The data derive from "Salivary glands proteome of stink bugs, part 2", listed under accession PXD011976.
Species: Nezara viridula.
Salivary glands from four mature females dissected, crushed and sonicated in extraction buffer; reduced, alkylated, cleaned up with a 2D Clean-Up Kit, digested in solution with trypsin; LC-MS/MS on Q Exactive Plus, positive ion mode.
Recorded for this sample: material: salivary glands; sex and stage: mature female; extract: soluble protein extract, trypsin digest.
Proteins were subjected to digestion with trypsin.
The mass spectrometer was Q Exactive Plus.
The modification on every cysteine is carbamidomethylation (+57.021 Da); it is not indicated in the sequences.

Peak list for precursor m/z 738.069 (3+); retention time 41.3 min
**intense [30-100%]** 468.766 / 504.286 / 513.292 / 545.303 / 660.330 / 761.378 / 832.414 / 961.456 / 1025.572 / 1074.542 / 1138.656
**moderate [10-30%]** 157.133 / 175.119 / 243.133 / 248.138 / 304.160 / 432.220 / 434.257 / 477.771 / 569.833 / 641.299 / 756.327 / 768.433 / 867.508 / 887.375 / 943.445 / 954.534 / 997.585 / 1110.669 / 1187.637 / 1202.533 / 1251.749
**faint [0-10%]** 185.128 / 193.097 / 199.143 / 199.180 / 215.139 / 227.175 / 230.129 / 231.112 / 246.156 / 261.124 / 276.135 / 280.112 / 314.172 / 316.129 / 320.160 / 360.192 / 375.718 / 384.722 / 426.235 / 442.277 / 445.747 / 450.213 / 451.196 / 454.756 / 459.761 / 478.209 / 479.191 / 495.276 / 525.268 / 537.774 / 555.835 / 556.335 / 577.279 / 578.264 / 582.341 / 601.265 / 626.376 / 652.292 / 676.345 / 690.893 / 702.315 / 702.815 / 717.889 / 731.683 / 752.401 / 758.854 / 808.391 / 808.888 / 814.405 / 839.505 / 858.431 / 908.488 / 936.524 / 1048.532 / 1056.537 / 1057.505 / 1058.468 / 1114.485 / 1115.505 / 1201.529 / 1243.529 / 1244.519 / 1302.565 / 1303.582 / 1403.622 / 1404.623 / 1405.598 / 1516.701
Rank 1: ALTRPTQVSAILEATDLQER, confident
Modifications: none | Chemical formula: C94H162N28O33 | Theoretical neutral mass: 2211.1859 Da | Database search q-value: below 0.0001 | Source protein: E3 UFM1-protein ligase 1 homolog (NEZAVI_LOCUS2250, A0A9P0H1A9) | Protein positions: 196-215 | Precursor neutral mass: 2211.185 Da
Peak identities:
157.133	a2
175.119	y1
185.128	b2
199.180	int(IL-28)
215.139	int(LT)
227.175	int(IL)
243.133	int(LE)
304.160	y2
314.172	int(LEA)
375.718	b7-18(2+)
384.722	b7(2+)
426.235	int(PTQV)
432.220	y3
434.257	b8(2+)
442.277	b4
468.766	b9-18(2+)
477.771	b9(2+)
504.286	b10-18(2+)
513.292	b10(2+)
537.774	y9(2+)
545.303	y4
569.833	b11(2+)
626.376	b12(2+)
660.330	y5
690.893	b13(2+)
761.378	y6
768.433	b7
814.405	y7-18
832.414	y7
839.505	a8
867.508	b8
936.524	b9-18
943.445	y8-18
954.534	b9
961.456	y8
1025.572	b10
1056.537	y9-18
1057.505	y9-17
1074.542	y9
1110.669	a11
1138.656	b11
1251.749	b12
Likely also present: QFGYVVLTTSGGIMDHEEAR (3+), giving y2 246.156, b2 276.135, y5 641.299, y6 756.327, b8 908.488, y11 1201.529, y12 1302.565, y13 1403.622, y14 1516.701